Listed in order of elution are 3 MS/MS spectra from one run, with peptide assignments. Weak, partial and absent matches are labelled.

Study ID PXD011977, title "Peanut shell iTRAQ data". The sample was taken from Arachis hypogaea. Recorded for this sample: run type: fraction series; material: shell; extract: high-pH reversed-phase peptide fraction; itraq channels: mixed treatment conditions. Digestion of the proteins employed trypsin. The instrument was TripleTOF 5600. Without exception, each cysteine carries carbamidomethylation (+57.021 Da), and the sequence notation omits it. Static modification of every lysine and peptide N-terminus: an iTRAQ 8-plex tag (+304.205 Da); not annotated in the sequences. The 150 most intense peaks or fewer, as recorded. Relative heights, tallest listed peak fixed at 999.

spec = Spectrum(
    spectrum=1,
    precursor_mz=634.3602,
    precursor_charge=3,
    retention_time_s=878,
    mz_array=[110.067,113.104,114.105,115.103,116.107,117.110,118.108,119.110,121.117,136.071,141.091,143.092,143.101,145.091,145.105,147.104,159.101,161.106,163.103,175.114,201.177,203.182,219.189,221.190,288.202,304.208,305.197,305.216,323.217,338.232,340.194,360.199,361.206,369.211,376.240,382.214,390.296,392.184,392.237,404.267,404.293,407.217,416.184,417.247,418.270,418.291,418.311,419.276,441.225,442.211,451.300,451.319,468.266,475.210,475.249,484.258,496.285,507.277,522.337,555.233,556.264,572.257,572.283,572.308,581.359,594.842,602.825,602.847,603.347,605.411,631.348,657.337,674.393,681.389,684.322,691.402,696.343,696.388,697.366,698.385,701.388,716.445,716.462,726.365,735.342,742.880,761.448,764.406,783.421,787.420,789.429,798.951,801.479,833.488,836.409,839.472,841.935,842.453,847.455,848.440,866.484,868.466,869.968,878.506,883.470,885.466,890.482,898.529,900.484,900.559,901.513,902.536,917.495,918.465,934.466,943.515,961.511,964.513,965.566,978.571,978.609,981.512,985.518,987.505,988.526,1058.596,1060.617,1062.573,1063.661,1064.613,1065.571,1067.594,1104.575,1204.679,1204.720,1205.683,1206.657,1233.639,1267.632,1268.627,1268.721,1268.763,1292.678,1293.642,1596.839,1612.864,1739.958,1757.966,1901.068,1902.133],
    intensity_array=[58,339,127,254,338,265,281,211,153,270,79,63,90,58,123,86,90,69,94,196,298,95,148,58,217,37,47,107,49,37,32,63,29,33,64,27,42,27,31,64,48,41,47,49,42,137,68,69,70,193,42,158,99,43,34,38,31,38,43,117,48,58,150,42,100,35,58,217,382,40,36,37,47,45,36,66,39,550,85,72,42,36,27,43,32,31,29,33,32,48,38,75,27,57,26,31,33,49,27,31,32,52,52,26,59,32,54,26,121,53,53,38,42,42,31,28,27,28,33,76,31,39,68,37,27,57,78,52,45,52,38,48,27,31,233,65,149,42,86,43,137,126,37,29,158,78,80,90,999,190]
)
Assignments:
288.202 → y2 +LR
417.247 → y3 +E
978.571 → y5 +KE
1204.679 → y7 +PE
602.847 → y7(2+)
418.291 → b1 +L
581.359 → b2 +Y
696.388 → b3 +D
1612.864 → b8
390.296 → a1
113.104 → tag reporter
114.105 → tag reporter
115.103 → tag reporter
116.107 → tag reporter
117.110 → tag reporter
118.108 → tag reporter
119.110 → tag reporter
121.117 → tag reporter
603.347 → y7(2+) iso1
1205.683 → y7 iso1
Candidates, best first: {"LYDPEKEELR as its M+1 isotope": "65%", "another sequence or form": "35%"}
Measured neutral mass: 1900.059 Da (M+1 peak)

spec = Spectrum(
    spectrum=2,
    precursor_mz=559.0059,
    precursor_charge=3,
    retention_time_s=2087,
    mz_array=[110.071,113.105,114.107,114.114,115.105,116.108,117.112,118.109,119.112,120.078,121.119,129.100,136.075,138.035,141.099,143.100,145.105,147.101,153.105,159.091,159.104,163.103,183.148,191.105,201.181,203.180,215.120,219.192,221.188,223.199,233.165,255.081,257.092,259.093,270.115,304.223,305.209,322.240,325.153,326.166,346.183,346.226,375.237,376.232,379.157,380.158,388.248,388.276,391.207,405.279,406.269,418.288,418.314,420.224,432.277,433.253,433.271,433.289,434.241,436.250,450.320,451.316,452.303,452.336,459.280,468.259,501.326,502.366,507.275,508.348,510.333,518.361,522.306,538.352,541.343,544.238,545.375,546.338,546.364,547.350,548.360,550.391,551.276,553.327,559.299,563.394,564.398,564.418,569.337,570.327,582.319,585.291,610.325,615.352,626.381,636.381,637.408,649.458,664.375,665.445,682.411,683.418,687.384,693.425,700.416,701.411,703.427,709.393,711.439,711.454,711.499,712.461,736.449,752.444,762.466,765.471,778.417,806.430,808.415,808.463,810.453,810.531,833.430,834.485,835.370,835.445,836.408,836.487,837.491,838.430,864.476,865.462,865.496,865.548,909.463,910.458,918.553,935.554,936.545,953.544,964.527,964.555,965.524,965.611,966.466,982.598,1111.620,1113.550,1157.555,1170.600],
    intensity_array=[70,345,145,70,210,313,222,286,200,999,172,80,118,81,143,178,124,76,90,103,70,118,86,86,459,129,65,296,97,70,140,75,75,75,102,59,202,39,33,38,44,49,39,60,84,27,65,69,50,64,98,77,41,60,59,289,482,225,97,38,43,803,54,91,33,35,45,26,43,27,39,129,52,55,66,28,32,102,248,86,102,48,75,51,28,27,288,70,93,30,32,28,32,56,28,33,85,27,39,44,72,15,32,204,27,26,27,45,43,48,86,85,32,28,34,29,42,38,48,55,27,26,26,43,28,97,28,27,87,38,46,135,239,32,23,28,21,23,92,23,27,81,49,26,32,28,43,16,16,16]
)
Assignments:
451.316 → y1 +K
564.398 → y2 +L
810.531 → y4 +VF
982.598 → y6 +N[+0.9840]G
433.271 → b1 +Q
546.364 → b2 +I
693.425 → b3 +F
808.463 → b4 +N[+0.9840]
865.462 → b5 +G
964.555 → b6 +V
1111.620 → b7 +F
405.279 → a1
518.361 → a2
936.545 → a6
553.327 → prec-NH3(3+)
113.105 → tag reporter
114.107 → tag reporter
114.114 → tag reporter
115.105 → tag reporter
116.108 → tag reporter
117.112 → tag reporter
118.109 → tag reporter
119.112 → tag reporter
121.119 → tag reporter
Candidates, best first: {"QIFN[+0.9840]GVFLK": "98%"}
Elemental formula: C66[13C]14H127N17[15N]2O19
Measured neutral mass: 1673.996 Da
Stretches of unproven order: none

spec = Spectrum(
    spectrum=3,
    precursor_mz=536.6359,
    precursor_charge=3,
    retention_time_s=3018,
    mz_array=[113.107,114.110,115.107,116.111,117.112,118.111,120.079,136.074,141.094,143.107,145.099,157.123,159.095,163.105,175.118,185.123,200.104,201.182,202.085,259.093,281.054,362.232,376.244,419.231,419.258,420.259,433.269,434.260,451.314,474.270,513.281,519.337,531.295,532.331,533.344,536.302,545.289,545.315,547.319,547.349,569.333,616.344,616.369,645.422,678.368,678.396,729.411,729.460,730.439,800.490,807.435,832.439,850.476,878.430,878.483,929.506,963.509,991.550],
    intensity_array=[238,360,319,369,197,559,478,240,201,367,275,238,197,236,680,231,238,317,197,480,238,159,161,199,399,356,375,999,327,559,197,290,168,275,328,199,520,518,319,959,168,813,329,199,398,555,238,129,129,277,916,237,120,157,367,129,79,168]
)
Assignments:
175.118 → y1 +R
474.270 → y4 +GLE
545.315 → y5 +A
616.344 → y6 +A
729.411 → y7 +L
929.506 → y9 +EA
434.260 → b1 +E
547.349 → b2 +L
678.368 → b3 +M
807.435 → b4 +E
878.483 → b5 +A
991.550 → b6 +L
519.337 → a2
850.476 → a5
536.302 → prec(3+)
200.104 → int AAG
113.107 → tag reporter
114.110 → tag reporter
115.107 → tag reporter
116.111 → tag reporter
117.112 → tag reporter
118.111 → tag reporter
Candidates, best first: {"ELMEALAAGLER as its M+1 isotope": "99%"}
Elemental formula: C62[13C]7H119N18[15N]O22S
Measured neutral mass: 1606.886 Da (M+1 peak)
Stretches of unproven order: G9-E11